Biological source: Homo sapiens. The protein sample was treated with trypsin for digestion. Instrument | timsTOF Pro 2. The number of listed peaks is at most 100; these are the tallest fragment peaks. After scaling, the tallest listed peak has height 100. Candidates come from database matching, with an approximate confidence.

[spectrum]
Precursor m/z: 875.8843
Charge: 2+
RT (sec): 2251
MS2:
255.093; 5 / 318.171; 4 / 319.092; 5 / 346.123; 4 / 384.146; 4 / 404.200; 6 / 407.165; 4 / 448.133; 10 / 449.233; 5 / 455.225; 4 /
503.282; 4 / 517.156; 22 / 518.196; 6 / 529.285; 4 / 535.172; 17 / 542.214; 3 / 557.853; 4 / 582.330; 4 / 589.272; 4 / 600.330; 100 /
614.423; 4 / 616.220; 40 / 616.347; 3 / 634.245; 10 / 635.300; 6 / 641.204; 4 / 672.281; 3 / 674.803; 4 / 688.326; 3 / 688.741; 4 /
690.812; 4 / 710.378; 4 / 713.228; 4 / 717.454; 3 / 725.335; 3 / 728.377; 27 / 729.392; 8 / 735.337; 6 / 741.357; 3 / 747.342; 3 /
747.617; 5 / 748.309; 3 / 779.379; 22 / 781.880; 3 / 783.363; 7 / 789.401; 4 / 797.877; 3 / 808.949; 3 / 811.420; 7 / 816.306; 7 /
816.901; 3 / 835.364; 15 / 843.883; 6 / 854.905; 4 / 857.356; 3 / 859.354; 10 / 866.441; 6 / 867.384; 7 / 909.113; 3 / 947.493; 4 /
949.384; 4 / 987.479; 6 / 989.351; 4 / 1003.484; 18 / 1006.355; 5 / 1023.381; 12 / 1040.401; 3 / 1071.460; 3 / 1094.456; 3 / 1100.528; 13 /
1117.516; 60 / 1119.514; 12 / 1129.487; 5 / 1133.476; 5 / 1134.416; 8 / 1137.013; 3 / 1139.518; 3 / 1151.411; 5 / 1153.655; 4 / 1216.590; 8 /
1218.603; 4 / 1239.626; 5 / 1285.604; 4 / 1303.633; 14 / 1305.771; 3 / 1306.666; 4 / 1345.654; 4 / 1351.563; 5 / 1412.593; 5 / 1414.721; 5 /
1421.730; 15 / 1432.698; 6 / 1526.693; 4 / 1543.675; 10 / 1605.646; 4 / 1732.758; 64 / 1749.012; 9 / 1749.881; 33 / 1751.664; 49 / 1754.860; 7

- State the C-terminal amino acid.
  Lysine (K)

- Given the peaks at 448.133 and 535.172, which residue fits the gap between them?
  Gap 87.039: serine (S), residue mass 87.032.

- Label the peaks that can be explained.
  319.092 b(2)
346.123 int EES
448.133 b(3)
503.282 y(4)
517.156 b(4)-H2O
535.172 b(4)
582.330 y(5)-H2O
600.330 y(5)
616.220 b(5)-H2O
634.245 b(5)
710.378 y(6)-H2O
843.883 precursor-CH4SO++
867.384 precursor-NH3++
1003.484 y(8)
1006.355 b(8)-NH3
1023.381 b(8)
1117.516 y(9)
1134.416 b(9)-NH3
1216.590 y(10)
1239.626 y(11)-CH4SO
1285.604 y(11)-H2O
1303.633 y(11)
1432.698 y(12)
1543.675 y(13)-H2O

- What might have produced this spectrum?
  [+42.0106]-M[+15.9949]EESVNQM[+15.9949]QPLNEK (0.99)

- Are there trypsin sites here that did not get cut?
  No missed sites.

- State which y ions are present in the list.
  y4, y5, y8, y9, y10, y11 and y12.

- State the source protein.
  RNA-binding protein RO60 (RO60, P10155), residues 1 to 14.